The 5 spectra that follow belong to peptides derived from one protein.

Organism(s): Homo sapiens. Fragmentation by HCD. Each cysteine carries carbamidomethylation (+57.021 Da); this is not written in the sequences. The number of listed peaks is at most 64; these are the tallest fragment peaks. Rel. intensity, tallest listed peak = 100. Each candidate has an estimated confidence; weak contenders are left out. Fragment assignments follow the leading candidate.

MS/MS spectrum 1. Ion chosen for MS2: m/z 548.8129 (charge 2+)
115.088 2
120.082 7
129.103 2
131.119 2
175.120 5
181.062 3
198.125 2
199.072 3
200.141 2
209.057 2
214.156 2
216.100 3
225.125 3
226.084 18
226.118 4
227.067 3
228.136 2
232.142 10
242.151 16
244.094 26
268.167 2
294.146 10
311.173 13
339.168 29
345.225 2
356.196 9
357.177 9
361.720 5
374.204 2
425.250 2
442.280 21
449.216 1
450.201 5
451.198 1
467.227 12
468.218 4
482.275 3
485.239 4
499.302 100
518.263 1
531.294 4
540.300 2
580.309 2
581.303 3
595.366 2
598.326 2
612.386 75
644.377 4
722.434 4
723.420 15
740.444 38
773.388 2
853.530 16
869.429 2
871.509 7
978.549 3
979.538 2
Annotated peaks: y1 +R at 175.120; y2 +G at 232.142; y3 +L at 345.225; y4 +P at 442.280; y5 +G at 499.302; y6 +L at 612.386; y7 +Q at 740.444; y8 +L at 853.530; b2 +EN at 244.094; b3 +L at 357.177; b4 +Q at 485.239; b5 +L at 598.326; y4-NH3 at 425.250; y5-NH3 at 482.275; y7-NH3 at 723.420; b2-H2O at 226.084; b2-NH3 at 227.067; b3-H2O at 339.168; b4-H2O at 467.227; b5-H2O at 580.309; a2 at 216.100; p-NH3 2+ at 540.300; int(NL-CO) at 200.141; int(LQ-CO) at 214.156; int(NL) at 228.136; int(LQ) at 242.151; int(LGP) at 268.167; int(NLQ) at 356.196
Top candidate: ENLQLGPLGR
P(correct): 0.99

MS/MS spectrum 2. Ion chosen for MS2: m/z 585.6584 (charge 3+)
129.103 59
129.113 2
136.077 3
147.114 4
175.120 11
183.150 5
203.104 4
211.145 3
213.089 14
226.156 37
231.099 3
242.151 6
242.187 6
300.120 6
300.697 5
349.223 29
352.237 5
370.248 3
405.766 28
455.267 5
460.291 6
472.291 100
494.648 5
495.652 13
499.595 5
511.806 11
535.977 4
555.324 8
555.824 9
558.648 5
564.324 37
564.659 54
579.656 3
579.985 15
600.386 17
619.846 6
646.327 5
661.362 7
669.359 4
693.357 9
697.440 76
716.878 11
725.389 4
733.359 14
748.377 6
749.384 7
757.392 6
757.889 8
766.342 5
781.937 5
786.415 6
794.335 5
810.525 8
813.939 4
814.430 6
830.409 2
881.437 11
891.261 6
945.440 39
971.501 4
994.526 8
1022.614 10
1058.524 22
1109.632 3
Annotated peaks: y1 +R at 175.120; y4 +PLS at 472.291; y5 +K at 600.386; y5 2+ at 300.697; y6 +P at 697.440; y6 2+ at 349.223; y7 +L at 810.525; y7 2+ at 405.766; y9 +PD at 1022.614; y9 2+ at 511.806; y10 +S at 1109.632; y10 2+ at 555.324; y11 2+ +E at 619.846; y12 2+ +M[+15.9949] at 693.357; y13 2+ +Q at 757.392; y14 2+ +L at 813.939; b2 +KL at 242.187; b3 +Q at 370.248; b5 +M[+15.9949]E at 646.327; b6 +S at 733.359; b7 +P at 830.409; b8 +D at 945.440; b9 +L at 1058.524; y4-NH3 at 455.267; y12-CH4SO 2+ at 661.362; y13-CH4SO 2+ at 725.389; y14-CH4SO 2+ at 781.937; b3-H2O at 352.237; b6-CH4SO at 669.359; b8-CH4SO at 881.437; b9-CH4SO at 994.526; p-CH4SO 3+ at 564.324; p-H2O 3+ at 579.656; p-NH3 3+ at 579.985; int(LP-CO) at 183.150; int(LP) at 211.145; int(PD) at 213.089; int(PK) at 226.156; int(LQ) at 242.151; int(SPD) at 300.120; Imm-R at 129.113; y10 2+ 13C at 555.824; p-CH4SO 3+ 13C at 564.659; y13 2+ 13C at 757.889
Top candidate: KLQM[+15.9949]ESPDLPKPLSR
P(correct): 0.99

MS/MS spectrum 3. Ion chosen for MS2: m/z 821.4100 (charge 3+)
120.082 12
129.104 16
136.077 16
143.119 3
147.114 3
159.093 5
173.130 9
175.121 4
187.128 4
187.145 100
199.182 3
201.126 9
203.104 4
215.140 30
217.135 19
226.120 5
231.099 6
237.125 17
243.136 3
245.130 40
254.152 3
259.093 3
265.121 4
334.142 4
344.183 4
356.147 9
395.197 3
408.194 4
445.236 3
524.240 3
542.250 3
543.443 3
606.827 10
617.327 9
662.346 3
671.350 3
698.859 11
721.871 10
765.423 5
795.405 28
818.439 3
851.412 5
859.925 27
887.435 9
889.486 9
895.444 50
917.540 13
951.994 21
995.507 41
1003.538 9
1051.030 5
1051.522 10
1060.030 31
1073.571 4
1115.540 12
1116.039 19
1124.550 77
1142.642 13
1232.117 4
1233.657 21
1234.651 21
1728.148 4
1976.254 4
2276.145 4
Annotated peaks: y1 +R at 175.121; y9 2+ at 606.827; y10 2+ +E at 671.350; y11 2+ +T at 721.871; y12 2+ +F at 795.405; y13 2+ +E at 859.925; y14 2+ +A at 895.444; y15 2+ +L at 951.994; y16 2+ +S at 995.507; y17 2+ +E at 1060.030; y18 2+ +E at 1124.550; b2 +TI at 215.140; b3 +E at 344.183; y10-H2O 2+ at 662.346; y13-NH3 2+ at 851.412; y17-H2O 2+ at 1051.030; y17-NH3 2+ at 1051.522; y18-H2O 2+ at 1115.540; y18-NH3 2+ at 1116.039; b5-H2O at 542.250; a2 at 187.145; int(SL-CO) at 173.130; int(SL) at 201.126; int(TE-CO) at 203.104; int(TE) at 231.099; int(IE) at 243.136; int(EE) at 259.093; Imm-F at 120.082
Top candidate: TIEESLAEFTEQFNQLHNRR
P(correct): 0.99

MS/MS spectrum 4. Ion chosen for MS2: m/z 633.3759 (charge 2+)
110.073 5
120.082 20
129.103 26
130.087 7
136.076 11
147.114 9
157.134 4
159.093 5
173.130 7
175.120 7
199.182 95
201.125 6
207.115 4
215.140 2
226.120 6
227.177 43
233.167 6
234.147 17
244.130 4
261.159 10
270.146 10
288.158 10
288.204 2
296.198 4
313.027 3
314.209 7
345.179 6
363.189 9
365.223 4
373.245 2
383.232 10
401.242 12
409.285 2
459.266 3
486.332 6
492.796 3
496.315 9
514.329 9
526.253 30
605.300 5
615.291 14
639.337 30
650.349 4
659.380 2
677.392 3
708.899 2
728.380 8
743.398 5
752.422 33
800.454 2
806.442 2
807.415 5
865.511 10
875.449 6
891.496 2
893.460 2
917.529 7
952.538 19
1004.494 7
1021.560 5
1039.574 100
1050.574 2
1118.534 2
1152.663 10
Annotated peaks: y1 +K at 147.114; y2 +S at 234.147; y3 +E at 363.189; y4 +Y at 526.253; y5 +L at 639.337; y6 +L at 752.422; y7 +L at 865.511; y8 +S at 952.538; y9 +S at 1039.574; y10 +L at 1152.663; b2 +LL at 227.177; b3 +S at 314.209; b4 +S at 401.242; b5 +L at 514.329; y1-H2O at 129.103; y1-NH3 at 130.087; y3-H2O at 345.179; y9-H2O at 1021.560; b3-H2O at 296.198; b4-H2O at 383.232; b5-H2O at 496.315; a2 at 199.182; a4 at 373.245; a5 at 486.332; int(LS-CO) at 173.130; int(LS) at 201.125; int(LSS-H2O) at 270.146; int(LSS) at 288.158; Imm-Y at 136.076
Top candidate: LLSSLLLYESK
P(correct): 0.99

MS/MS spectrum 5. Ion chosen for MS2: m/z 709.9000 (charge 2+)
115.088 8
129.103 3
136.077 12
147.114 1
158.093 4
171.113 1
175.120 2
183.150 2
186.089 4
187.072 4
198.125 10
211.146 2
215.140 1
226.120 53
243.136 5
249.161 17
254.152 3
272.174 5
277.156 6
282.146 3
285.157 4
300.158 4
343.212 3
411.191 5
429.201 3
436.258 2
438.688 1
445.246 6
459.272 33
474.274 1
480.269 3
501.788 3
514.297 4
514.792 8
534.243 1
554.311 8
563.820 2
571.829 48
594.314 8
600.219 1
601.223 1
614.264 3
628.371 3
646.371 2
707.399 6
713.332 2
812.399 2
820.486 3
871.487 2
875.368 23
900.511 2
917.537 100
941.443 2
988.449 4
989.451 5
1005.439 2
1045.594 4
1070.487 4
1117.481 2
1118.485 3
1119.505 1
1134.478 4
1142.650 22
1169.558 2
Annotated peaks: y1 +R at 175.120; y2 +P at 272.174; y3 +A at 343.212; y4 +H at 480.269; y5 +N at 594.314; y6 +I at 707.399; y7 +L at 820.486; y8 +P at 917.537; y8 2+ at 459.272; y9 +Q at 1045.594; y10 +P at 1142.650; y10 2+ at 571.829; y11 2+ +L at 628.371; b2 +YL at 277.156; y1-NH3 at 158.093; y8-NH3 at 900.511; y9-NH3 2+ at 514.792; a2 at 249.161; int(LP-CO) at 183.150; int(PQ-CO) at 198.125; int(LP) at 211.146; int(PQ) at 226.120; int(LPQP) at 436.258; int(PLINHA) at 646.371; Imm-Y at 136.077
Top candidate: YLPQPLINHAPR
P(correct): 0.99

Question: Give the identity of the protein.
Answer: Cyclin-dependent kinase 18 (CDK18, Q07002).

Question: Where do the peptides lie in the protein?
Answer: TIEESLAEFTEQFNQLHNRR (22-41), ENLQLGPLGR (43-52), KLQMESPDLPKPLSR (112-126), YLPQPLINHAPR (382-393), LLSSLLLYESK (401-411).

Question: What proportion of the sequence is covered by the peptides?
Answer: Covered residues: 68/474 (14%).